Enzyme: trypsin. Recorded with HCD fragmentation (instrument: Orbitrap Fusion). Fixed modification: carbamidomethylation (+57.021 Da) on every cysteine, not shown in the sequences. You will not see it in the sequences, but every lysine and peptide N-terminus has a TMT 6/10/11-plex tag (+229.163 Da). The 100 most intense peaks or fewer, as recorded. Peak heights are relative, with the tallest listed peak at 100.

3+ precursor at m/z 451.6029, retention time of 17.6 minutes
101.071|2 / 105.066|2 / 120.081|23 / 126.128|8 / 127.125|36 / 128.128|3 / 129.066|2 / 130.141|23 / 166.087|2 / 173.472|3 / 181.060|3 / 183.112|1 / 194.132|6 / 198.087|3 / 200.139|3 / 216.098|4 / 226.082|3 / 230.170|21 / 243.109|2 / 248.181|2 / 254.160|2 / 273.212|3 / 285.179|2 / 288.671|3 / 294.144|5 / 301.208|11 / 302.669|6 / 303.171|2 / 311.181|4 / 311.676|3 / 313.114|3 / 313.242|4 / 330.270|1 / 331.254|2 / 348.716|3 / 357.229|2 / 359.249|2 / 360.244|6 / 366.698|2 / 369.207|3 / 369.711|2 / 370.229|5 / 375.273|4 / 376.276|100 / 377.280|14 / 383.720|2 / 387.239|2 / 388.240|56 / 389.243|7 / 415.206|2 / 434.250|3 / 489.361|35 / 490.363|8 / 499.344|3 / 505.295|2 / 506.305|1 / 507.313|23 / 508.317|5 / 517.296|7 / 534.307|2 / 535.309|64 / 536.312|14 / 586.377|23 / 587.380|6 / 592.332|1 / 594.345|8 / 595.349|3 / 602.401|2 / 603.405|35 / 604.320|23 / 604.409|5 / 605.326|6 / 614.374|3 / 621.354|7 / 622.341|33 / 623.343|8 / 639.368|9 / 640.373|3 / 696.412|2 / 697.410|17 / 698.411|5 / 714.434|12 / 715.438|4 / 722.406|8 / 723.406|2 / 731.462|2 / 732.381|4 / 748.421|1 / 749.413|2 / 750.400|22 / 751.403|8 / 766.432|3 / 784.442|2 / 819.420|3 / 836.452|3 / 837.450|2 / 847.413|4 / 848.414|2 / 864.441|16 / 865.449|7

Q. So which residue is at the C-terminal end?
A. K, lysine.

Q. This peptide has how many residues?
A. The peptide has 8 residues.

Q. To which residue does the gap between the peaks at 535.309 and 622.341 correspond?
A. Here the gap is 87.032, a match for serine (S) with its residue mass of 87.032.

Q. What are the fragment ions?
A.
101.071 imm(Q)
120.081 imm(F)
126.128 tag reporter
127.125 tag reporter
128.128 tag reporter
130.141 tag reporter
198.087 internal-SQ-H2O
216.098 internal-SQ
230.170 cleaved tag
243.109 internal-QN
273.212 a1
301.208 b1
359.249 y1-NH3
360.244 a2
370.229 b2-H2O
376.276 y1
377.280 y1 M+1
388.240 b2
389.243 b2 M+1
489.361 y2
490.363 y2 M+1
507.313 a3
508.317 a3 M+1
517.296 b3-H2O
535.309 b3
536.312 b3 M+1
586.377 y3-NH3
587.380 y3-NH3 M+1
594.345 a4
595.349 a4 M+1
603.405 y3
604.409 y3 M+1
622.341 b4
623.343 b4 M+1
714.434 y4-NH3
715.438 y4-NH3 M+1
722.406 a5
723.406 a5 M+1
731.462 y4
732.381 b5-H2O
750.400 b5
751.403 b5 M+1
836.452 a6
837.450 a6 M+1
847.413 b6-NH3
848.414 b6-NH3 M+1
864.441 b6
865.449 b6 M+1

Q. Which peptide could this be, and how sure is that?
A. ASFSQNLK, 0.99

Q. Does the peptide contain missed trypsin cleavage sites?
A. No site was missed.

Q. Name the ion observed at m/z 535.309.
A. It is b3 at m/z 535.309: the first 3 residues (ASF), charge 1+.

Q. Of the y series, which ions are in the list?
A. y1, y2, y3 and y4.